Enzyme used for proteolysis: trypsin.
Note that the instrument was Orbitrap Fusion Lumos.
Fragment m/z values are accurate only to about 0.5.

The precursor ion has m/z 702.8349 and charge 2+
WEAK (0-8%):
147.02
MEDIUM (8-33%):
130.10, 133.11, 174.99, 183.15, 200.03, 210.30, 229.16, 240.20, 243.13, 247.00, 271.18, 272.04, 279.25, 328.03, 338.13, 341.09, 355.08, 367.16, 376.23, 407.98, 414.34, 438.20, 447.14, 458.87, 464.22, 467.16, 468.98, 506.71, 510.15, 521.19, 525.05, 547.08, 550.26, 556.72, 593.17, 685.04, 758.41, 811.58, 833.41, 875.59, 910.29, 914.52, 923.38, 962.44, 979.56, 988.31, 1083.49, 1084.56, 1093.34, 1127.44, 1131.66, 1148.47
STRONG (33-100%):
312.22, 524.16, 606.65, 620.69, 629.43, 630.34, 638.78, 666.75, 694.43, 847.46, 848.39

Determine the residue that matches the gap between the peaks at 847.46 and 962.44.
With a residue mass of 115.03, aspartate (D) matches the gap of 114.98.

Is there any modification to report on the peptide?
Yes, list cyclisation to pyroglutamate on the N-terminus.

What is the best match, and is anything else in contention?
1. [Gln->pyro-Glu]-QAEMDPILWYR, probability 0.98

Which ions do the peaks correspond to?
  174.99 y1
  338.13 y2
  524.16 y3
  847.46 y6
  962.44 y7
  1093.34 y8
  183.15 b2
  312.22 b3
  525.05 y3 isotope
  848.39 y6 isotope